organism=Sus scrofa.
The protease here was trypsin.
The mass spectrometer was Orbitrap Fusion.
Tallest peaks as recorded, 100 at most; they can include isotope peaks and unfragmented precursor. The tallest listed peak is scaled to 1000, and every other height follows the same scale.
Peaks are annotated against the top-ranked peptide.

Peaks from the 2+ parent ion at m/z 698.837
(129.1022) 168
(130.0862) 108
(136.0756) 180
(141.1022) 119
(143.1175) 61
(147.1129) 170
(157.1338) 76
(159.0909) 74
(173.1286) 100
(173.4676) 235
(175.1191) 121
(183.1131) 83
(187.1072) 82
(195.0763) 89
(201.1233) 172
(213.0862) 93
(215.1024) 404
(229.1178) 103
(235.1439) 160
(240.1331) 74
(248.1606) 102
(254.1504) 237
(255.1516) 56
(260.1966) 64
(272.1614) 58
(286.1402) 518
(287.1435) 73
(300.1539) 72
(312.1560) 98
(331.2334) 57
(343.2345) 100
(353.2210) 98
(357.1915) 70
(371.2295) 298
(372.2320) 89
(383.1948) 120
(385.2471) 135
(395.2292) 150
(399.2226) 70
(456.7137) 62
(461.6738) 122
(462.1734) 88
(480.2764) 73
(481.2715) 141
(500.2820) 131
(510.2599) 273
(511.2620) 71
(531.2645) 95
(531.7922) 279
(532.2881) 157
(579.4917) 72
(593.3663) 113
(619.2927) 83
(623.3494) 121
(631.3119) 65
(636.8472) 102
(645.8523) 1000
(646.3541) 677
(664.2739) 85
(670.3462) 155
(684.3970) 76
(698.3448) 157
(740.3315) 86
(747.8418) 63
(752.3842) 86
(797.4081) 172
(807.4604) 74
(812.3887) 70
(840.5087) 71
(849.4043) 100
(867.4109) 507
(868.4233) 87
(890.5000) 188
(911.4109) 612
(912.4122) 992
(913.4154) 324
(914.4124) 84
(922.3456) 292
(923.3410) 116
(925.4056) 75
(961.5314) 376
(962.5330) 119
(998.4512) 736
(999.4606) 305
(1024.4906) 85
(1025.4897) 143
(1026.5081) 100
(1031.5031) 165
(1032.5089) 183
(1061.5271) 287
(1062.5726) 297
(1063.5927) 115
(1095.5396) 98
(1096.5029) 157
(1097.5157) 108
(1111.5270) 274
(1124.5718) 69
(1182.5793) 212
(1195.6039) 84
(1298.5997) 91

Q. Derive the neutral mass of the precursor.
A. Taking the proton mass 1.00728 off the m/z and then multiplying by 2 gives 1395.659 Da.

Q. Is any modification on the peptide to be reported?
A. Yes. Mods: deamidation on N9.

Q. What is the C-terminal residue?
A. That is lysine (K).

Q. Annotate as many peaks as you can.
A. 998.4512 y8 | 286.1402 b3 | 867.4109 y7 | 215.1024 b2 | 999.4606 y8 isotope | 371.2295 a4 | 1111.5270 y9 | 510.2599 y4 | 1182.5793 y10 | 147.1129 y1 | 129.1022 y1-H2O | 395.2292 y3 | 130.0862 y1-NH3 | 248.1606 y2 | 849.4043 y7-H2O | 372.2320 a4 isotope | 752.3842 y6 | 187.1072 a2 | 287.1435 b3 isotope | 300.1539 DAL internal | 511.2620 y4 isotope | 399.2226 b4

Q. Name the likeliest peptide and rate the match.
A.
1. VDALMDEIN(deam)FTK - 99%

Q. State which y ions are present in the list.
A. y1, y2, y3, y4, y6, y7, y8, y9 and y10.

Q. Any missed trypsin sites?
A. The peptide contains none.